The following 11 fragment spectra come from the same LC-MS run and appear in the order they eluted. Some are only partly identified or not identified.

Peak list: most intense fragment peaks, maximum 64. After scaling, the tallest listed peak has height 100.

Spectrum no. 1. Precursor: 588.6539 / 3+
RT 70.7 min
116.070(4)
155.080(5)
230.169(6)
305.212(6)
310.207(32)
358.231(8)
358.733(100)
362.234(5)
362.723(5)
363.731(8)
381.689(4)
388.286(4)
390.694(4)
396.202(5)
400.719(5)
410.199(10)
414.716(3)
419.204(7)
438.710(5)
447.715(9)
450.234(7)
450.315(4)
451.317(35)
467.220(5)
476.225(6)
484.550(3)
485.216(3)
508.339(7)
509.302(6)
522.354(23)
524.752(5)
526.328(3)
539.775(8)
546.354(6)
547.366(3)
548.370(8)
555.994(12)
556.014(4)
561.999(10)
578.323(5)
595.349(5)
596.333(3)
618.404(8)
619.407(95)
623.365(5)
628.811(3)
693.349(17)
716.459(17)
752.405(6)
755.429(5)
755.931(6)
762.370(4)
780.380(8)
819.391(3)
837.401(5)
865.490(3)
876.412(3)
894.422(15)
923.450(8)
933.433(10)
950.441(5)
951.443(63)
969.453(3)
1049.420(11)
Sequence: [+304.2071]-RSS[+79.9663]LAIEDGK[+304.2071]
Probability: 35%
Competing matches: [+304.2071]-RS[+79.9663]SLAIEDGK[+304.2071] (30%)
Same sequence; the site is what is uncertain.
Neutral mass: 1762.940 Da
Peaks accounted for for the first candidate: [(305.212, "whole tag"), (414.716, "b4++"), (450.234, "b5++"), (451.317, "y1"), (508.339, "y2"), (555.994, "precursor-H3PO4+++"), (623.365, "y3"), (628.811, "b8++"), (752.405, "y4"), (865.490, "y5")]

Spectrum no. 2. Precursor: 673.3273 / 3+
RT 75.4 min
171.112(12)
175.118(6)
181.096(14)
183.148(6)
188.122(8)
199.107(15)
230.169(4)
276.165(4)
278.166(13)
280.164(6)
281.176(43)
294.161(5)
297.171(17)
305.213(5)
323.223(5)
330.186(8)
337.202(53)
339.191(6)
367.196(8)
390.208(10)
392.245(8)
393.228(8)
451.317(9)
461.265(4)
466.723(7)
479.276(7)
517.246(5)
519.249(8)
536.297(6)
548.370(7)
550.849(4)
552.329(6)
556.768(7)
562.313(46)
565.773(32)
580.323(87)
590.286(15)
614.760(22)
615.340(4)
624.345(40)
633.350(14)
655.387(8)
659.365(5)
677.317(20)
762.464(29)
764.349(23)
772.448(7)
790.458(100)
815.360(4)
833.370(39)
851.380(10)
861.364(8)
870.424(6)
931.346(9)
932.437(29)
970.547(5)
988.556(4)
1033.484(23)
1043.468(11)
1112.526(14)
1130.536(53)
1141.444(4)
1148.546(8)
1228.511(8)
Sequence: [+304.2071]-SSTPLPTVS[+79.9663]SSAENTR
Probability: 98%
Competing matches: none found
Formula: C74[13C]7H138N21[15N]2O34P
Calculated mass: 2016.9690 Da
Precursor error: -4.4 ppm
Backbone bonds with an ion: 13 of 15
Neutral mass: 2016.960 Da
Order not fixed by the main ion series: P4-L5, P6-T7
Peaks accounted for: [(171.112, "int. TP-CO"), (175.118, "y1"), (181.096, "int. TP-H2O"), (199.107, "int. TP"), (276.165, "y2"), (305.213, "whole tag"), (390.208, "y3"), (392.245, "b1"), (461.265, "b2-H2O"), (466.723, "y9-H3PO4++"), (479.276, "b2"), (517.246, "y10-H3PO4++"), (519.249, "y4"), (552.329, "a3"), (562.313, "b3-H2O"), (565.773, "y11-H3PO4++"), (580.323, "b3"), (590.286, "y5"), (614.760, "y11++"), (659.365, "b4-H2O"), (677.317, "y6"), (762.464, "a5"), (764.349, "y7"), (772.448, "b5-H2O"), (790.458, "b5"), (833.370, "y8-H3PO4"), (931.346, "y8"), (932.437, "y9-H3PO4"), (970.547, "b7-H2O"), (988.556, "b7"), (1033.484, "y10-H3PO4"), (1130.536, "y11-H3PO4"), (1228.511, "y11")]

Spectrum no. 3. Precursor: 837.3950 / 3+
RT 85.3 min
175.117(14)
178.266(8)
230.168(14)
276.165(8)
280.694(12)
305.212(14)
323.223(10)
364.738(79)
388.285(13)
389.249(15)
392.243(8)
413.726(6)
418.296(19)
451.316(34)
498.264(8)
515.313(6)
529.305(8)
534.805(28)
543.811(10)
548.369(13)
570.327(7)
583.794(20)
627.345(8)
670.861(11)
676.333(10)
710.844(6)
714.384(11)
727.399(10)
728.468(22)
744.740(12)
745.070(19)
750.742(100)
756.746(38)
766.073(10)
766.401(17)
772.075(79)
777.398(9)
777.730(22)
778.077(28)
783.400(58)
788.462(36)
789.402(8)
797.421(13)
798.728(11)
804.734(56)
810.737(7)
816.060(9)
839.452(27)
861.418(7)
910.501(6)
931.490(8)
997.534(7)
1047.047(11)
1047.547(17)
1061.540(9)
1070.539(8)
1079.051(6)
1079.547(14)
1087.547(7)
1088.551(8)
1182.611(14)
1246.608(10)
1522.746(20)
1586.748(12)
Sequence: [+304.2071]-VRVS[+79.9663]PQDANSLM[+15.9949]ANGT[+79.9663]LTR
Probability: 98%
Competing matches: none found
Formula: C91[13C]7H171N29[15N]2O39P2S
Calculated mass: 2509.1722 Da
Precursor error: -3.6 ppm
Backbone bonds with an ion: 7 of 18
Neutral mass: 2509.163 Da
Order not fixed by the main ion series: V1-R2, V3-S4, P5-D7, A8-N9, S10-T16
Peaks accounted for: [(175.117, "y1"), (276.165, "y2"), (280.694, "b2++"), (305.212, "whole tag"), (364.738, "b4-H3PO4++"), (389.249, "y3"), (413.726, "b4++"), (529.305, "y5-H3PO4"), (534.805, "b7-H3PO4++"), (570.327, "b8-H3PO4++"), (583.794, "b7++"), (627.345, "b9-H3PO4++"), (670.861, "b10-H3PO4++"), (676.333, "b9++"), (710.844, "b10-H2O++"), (714.384, "y7-H3PO4"), (727.399, "b11-H3PO4++"), (728.468, "b4-H3PO4"), (804.734, "precursor-H3PO4+++"), (816.060, "precursor-CH4SO+++"), (861.418, "y8-H3PO4"), (1061.540, "y10-H3PO4"), (1246.608, "y12-H3PO4"), (1586.748, "y15-H3PO4")]

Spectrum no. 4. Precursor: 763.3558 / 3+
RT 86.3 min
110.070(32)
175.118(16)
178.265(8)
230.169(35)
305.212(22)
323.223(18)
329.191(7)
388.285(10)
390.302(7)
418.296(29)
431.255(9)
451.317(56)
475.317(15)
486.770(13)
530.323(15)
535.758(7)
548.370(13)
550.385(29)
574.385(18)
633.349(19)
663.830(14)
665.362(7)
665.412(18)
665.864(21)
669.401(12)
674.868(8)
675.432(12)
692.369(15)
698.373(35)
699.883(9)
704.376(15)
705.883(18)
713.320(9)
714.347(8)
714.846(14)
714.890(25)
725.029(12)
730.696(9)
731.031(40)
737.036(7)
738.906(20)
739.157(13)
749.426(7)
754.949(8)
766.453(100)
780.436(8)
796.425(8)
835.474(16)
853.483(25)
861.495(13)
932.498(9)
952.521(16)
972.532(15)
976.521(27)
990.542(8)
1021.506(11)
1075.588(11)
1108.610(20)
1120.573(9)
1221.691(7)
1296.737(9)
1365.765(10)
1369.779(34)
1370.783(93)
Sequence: [+304.2071]-GS[+79.9663]VSSTSEVHS[+79.9663]PPNIGLR
Probability: 70%
Competing matches: [+304.2071]-GSVS[+79.9663]STSEVHS[+79.9663]PPNIGLR (5%); [+304.2071]-GSVSS[+79.9663]TSEVHS[+79.9663]PPNIGLR (5%)
Same sequence; the site is what is uncertain.
Neutral mass: 2287.046 Da
Peaks accounted for for the first candidate: [(110.070, "immonium H"), (175.118, "y1"), (305.212, "whole tag"), (431.255, "b2-H3PO4"), (486.770, "y9-H3PO4++"), (530.323, "b3-H3PO4"), (535.758, "y9++"), (669.401, "y6"), (704.376, "b5-H3PO4"), (730.696, "precursor-H3PO4+++"), (749.426, "y7-NH3"), (766.453, "y7"), (835.474, "y8-H3PO4"), (972.532, "y9-H3PO4"), (1021.506, "b8-H3PO4"), (1120.573, "b9-H3PO4")]

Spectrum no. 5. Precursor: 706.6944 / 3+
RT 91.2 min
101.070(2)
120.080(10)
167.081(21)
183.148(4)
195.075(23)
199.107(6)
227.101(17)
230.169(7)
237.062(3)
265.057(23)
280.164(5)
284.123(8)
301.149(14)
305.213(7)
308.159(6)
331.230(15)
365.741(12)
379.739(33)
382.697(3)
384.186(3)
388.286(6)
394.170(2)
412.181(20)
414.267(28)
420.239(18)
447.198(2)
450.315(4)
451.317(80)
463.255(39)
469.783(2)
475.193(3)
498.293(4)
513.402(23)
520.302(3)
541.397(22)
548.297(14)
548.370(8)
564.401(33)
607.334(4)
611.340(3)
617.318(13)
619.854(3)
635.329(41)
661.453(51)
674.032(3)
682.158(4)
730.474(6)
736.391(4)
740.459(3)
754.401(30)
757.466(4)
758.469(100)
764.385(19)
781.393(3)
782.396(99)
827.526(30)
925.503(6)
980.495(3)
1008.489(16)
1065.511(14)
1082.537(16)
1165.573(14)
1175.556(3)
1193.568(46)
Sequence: [+304.2071]-DQSFPEGQPS[+79.9663]PLK[+304.2071]
Probability: 99%
Competing matches: none found
Formula: C79[13C]14H147N18[15N]4O31P
Calculated mass: 2117.0691 Da
Precursor error: -3.7 ppm
Backbone bonds with an ion: 10 of 12
Neutral mass: 2117.061 Da
Order not fixed by the main ion series: P5-E6, P9-S10
Peaks accounted for: [(101.070, "immonium Q"), (120.080, "immonium F"), (199.107, "int. PE-CO"), (227.101, "int. PE"), (237.062, "int. PS[+79.9663]-CO"), (265.057, "int. PS[+79.9663]"), (284.123, "int. PEG"), (305.213, "whole tag"), (331.230, "y3++"), (365.741, "y4-H3PO4++"), (412.181, "int. PEGQ"), (414.267, "y5-H3PO4++"), (420.239, "b1"), (451.317, "y1"), (463.255, "y5++"), (475.193, "int. PS[+79.9663]PL"), (520.302, "a2"), (548.297, "b2"), (564.401, "y2"), (607.334, "a3"), (617.318, "b3-H2O"), (619.854, "y9-H3PO4++"), (635.329, "b3"), (661.453, "y3"), (674.032, "precursor-H3PO4+++"), (730.474, "y4-H3PO4"), (754.401, "a4"), (764.385, "b4-H2O"), (782.396, "b4"), (827.526, "y5-H3PO4"), (925.503, "y5"), (980.495, "a6"), (1008.489, "b6"), (1065.511, "b7"), (1165.573, "a8"), (1175.556, "b8-H2O"), (1193.568, "b8")]

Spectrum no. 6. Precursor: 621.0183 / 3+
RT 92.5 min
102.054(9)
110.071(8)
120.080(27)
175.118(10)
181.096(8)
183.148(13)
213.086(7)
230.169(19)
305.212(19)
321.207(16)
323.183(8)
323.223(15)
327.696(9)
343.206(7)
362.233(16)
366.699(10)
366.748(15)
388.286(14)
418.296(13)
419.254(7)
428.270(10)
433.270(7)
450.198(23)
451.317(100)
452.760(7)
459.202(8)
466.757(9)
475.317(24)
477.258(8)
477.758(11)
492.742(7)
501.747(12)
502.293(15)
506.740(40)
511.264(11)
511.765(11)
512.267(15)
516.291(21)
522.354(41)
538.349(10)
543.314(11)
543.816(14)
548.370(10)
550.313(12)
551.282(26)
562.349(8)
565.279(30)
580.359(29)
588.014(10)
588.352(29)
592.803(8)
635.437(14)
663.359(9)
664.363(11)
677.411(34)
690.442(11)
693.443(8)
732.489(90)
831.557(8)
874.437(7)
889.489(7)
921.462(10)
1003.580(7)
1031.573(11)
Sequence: [+304.2071]-RDS[+79.9663]SSLVPLAK[+304.2071]
Probability: 70%
Competing matches: [+304.2071]-RDSS[+79.9663]SLVPLAK[+304.2071] (25%)
Same sequence; the site is what is uncertain.
Neutral mass: 1860.033 Da
Peaks accounted for for the first candidate: [(305.212, "whole tag"), (323.183, "b3-H3PO4++"), (366.699, "b4-H3PO4++"), (366.748, "y4++"), (450.198, "b5-H2O++"), (451.317, "y1"), (459.202, "b5++"), (466.757, "b6-H3PO4++"), (506.740, "b6-H2O++"), (516.291, "b7-H3PO4++"), (522.354, "y2"), (565.279, "b7++"), (588.352, "precursor-H3PO4+++"), (635.437, "y3"), (732.489, "y4"), (831.557, "y5"), (1031.573, "b7-H3PO4")]

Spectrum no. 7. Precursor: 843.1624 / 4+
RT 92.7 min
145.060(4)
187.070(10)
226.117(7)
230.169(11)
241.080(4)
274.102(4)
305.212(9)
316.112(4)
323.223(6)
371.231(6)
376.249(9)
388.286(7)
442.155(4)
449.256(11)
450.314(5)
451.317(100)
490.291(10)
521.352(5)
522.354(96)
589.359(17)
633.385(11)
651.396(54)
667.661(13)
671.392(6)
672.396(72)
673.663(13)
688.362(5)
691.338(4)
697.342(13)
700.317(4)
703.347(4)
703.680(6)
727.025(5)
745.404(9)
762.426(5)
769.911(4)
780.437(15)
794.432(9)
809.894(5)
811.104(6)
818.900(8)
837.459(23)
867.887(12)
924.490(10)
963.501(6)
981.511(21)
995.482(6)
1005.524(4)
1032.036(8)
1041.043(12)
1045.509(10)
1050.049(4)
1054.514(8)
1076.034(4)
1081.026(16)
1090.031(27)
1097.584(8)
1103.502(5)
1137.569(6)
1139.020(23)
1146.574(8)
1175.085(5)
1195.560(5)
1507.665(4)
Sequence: [+304.2071]-ANVT[+79.9663]PQSS[+79.9663]SELRPTTTAALGSGQEAK[+304.2071]
Probability: 35%
Competing matches: [+304.2071]-ANVT[+79.9663]PQSSS[+79.9663]ELRPTTTAALGSGQEAK[+304.2071] (30%); [+304.2071]-ANVT[+79.9663]PQS[+79.9663]SSELRPTTTAALGSGQEAK[+304.2071] (20%)
Same sequence; the site is what is uncertain.
Neutral mass: 3368.620 Da
Peaks accounted for for the first candidate: [(145.060, "int. GS"), (226.117, "int. PQ"), (305.212, "whole tag"), (376.249, "b1"), (451.317, "y1"), (490.291, "b2"), (522.354, "y2"), (589.359, "b3"), (633.385, "y3-H2O"), (651.396, "y3"), (672.396, "b4-H3PO4"), (762.426, "y4-NH3"), (769.911, "y13++"), (818.900, "b12-H3PO4++"), (867.887, "b12++"), (963.501, "y7-NH3"), (995.482, "b6"), (1054.514, "b17-H3PO4++"), (1090.031, "b18-H3PO4++"), (1103.502, "b17++"), (1139.020, "b18++"), (1146.574, "b19-H3PO4++"), (1175.085, "b20-H3PO4++"), (1195.560, "b19++")]

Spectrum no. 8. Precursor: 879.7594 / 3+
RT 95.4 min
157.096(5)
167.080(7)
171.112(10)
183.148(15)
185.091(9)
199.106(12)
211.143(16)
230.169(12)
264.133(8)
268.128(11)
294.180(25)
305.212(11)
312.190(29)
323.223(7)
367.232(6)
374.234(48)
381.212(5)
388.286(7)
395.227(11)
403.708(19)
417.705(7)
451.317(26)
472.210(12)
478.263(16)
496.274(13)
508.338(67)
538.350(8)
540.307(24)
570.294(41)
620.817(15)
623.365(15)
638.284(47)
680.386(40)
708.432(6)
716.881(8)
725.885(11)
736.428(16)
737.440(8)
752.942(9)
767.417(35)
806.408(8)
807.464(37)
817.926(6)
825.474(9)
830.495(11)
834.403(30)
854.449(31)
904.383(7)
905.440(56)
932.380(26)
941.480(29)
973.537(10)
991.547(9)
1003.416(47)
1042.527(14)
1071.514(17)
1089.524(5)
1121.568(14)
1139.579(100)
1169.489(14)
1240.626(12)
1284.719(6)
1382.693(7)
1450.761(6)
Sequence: [+304.2071]-S[+79.9663]PS[+79.9663]PVAPSPLTPTSSSGDGK[+304.2071]
Probability: 99%
Competing matches: none found
Formula: C95[13C]14H181N23[15N]4O43P2
Calculated mass: 2636.2633 Da
Precursor error: -2.6 ppm
Backbone bonds with an ion: 14 of 19
Neutral mass: 2636.256 Da
Order not fixed by the main ion series: P2-V5, P7-S8, P9-L10
Peaks accounted for: [(157.096, "int. PS-CO"), (167.080, "int. PS-H2O"), (171.112, "int. VA"), (183.148, "int. PL-CO"), (185.091, "int. PS"), (199.106, "int. TP"), (211.143, "int. PL"), (305.212, "whole tag"), (312.190, "y3++"), (395.227, "int. PSPL"), (451.317, "y1"), (472.210, "b1"), (496.274, "int. PSPLT"), (508.338, "y2"), (570.294, "y9++"), (620.817, "y10++"), (623.365, "y3"), (638.284, "b3-H3PO4"), (680.386, "y4"), (716.881, "y12-H2O++"), (725.885, "y12++"), (767.417, "y5"), (817.926, "y14++"), (834.403, "b5-H3PO4"), (854.449, "y6"), (904.383, "a5"), (905.440, "b6-H3PO4"), (932.380, "b5"), (941.480, "y7"), (1003.416, "b6"), (1042.527, "y8"), (1089.524, "b8-H3PO4"), (1121.568, "y9-H2O"), (1139.579, "y9"), (1169.489, "b8-H2O"), (1240.626, "y10"), (1450.761, "y12")]

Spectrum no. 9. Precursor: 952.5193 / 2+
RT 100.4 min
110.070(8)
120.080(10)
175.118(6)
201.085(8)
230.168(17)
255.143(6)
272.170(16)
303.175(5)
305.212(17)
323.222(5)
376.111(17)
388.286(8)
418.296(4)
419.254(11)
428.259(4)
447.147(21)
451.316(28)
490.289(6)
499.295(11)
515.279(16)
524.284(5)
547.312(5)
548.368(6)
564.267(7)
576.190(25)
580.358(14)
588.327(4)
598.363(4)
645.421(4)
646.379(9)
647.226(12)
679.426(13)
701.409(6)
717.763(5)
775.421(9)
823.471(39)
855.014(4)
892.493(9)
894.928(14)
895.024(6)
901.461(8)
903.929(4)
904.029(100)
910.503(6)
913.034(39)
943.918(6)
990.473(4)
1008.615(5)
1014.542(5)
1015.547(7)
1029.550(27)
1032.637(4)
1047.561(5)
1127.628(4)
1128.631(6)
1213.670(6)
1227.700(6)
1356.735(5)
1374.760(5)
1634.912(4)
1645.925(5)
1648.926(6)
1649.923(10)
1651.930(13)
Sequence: [+304.2071]-NAGVEGS[+79.9663]LIVEK[+304.2071]
Probability: 99%
Competing matches: none found
Formula: C68[13C]14H141N16[15N]4O28P
Calculated mass: 1903.0313 Da
Precursor error: -3.8 ppm
Backbone bonds with an ion: 8 of 11
Neutral mass: 1903.024 Da
Order not fixed by the main ion series: G6-I9
Peaks accounted for: [(305.212, "whole tag"), (419.254, "b1"), (451.316, "y1"), (490.289, "b2"), (547.312, "b3"), (580.358, "y2"), (646.379, "b4"), (679.426, "y3"), (775.421, "b5"), (901.461, "b7-H3PO4"), (1014.542, "b8-H3PO4"), (1127.628, "b9-H3PO4")]

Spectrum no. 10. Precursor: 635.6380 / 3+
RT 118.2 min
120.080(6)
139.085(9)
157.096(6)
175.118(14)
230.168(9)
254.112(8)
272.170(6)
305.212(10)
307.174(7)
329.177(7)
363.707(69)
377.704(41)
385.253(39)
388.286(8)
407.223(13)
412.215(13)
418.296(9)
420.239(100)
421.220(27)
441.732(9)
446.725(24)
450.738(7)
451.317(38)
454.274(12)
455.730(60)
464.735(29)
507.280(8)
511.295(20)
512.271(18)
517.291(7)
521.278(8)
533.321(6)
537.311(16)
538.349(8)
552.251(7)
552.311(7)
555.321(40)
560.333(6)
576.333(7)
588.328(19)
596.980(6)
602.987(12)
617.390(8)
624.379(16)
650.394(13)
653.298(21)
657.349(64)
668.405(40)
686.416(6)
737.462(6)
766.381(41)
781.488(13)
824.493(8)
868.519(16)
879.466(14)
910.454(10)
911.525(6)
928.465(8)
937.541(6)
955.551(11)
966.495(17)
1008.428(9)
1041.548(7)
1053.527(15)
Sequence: [+304.2071]-DPAS[+79.9663]PSSIITS[+79.9663]PLR
Probability: 99%
Competing matches: none found
Formula: C70[13C]7H132N18[15N]2O31P2
Calculated mass: 1903.9018 Da
Precursor error: -5.1 ppm
Backbone bonds with an ion: 11 of 13
Neutral mass: 1903.892 Da
Order not fixed by the main ion series: S4-P5, P12-L13
Peaks accounted for: [(175.118, "y1"), (305.212, "whole tag"), (385.253, "y3"), (420.239, "b1"), (454.274, "y4-H3PO4"), (517.291, "b2"), (552.251, "y4"), (555.321, "y5-H3PO4"), (560.333, "a3"), (588.328, "b3"), (653.298, "y5"), (657.349, "b4-H3PO4"), (668.405, "y6-H3PO4"), (766.381, "y6"), (781.488, "y7-H3PO4"), (868.519, "y8-H3PO4"), (879.466, "y7"), (928.465, "b7-H3PO4"), (955.551, "y9-H3PO4"), (966.495, "y8"), (1008.428, "b7-H2O"), (1041.548, "b8-H3PO4"), (1053.527, "y9")]

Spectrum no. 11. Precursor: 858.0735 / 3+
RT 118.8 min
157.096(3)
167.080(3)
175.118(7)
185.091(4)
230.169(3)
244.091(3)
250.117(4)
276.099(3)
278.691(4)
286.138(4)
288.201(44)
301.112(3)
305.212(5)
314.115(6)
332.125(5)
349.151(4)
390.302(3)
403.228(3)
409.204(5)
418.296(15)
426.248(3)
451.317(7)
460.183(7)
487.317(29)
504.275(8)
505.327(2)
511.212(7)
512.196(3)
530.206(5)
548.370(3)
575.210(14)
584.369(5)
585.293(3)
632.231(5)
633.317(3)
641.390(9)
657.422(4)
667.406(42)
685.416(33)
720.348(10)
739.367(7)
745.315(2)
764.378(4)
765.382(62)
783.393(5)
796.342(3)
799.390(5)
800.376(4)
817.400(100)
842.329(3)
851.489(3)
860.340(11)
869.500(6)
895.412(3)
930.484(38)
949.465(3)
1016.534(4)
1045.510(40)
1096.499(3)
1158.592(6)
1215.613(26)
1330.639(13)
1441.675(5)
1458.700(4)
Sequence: [+304.2071]-LS[+79.9663]PTPSM[+15.9949]QDGLDLPSETDLR
Probability: 98%
Competing matches: none found
Formula: C99[13C]7H176N25[15N]2O42PS
Calculated mass: 2571.2100 Da
Precursor error: -4.4 ppm
Backbone bonds with an ion: 16 of 19
Neutral mass: 2571.199 Da
Order not fixed by the main ion series: P3-T4, P5-M7
Peaks accounted for: [(157.096, "int. PS-CO"), (167.080, "int. PS-H2O"), (175.118, "y1"), (185.091, "int. PS"), (244.091, "int. QD"), (276.099, "int. M[+15.9949]Q"), (286.138, "int. TPS"), (288.201, "y2"), (301.112, "int. QDG"), (305.212, "whole tag"), (314.115, "int. PSM[+15.9949]-H2O"), (332.125, "int. PSM[+15.9949]"), (390.302, "a1"), (403.228, "y3"), (409.204, "y7++"), (418.296, "b1"), (460.183, "int. PSM[+15.9949]Q"), (487.317, "b2-H3PO4"), (504.275, "y4"), (530.206, "int. PSETD"), (575.210, "int. PSM[+15.9949]QD"), (584.369, "b3-H3PO4"), (585.293, "b2"), (632.231, "int. PSM[+15.9949]QDG"), (633.317, "y5"), (685.416, "b4-H3PO4"), (720.348, "y6"), (765.382, "b4-H2O"), (783.393, "b4"), (799.390, "y7-H2O"), (800.376, "y7-NH3"), (817.400, "y7"), (869.500, "b6-H3PO4"), (895.412, "y16++"), (930.484, "y8"), (949.465, "b6-H2O"), (1016.534, "b7-H3PO4"), (1045.510, "y9"), (1096.499, "b7-H2O"), (1158.592, "y10"), (1215.613, "y11"), (1330.639, "y12"), (1441.675, "y13-NH3"), (1458.700, "y13")]

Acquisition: Sample details: fraction: 5. Digestion of the proteins employed trypsin. The fragmentation method was HCD.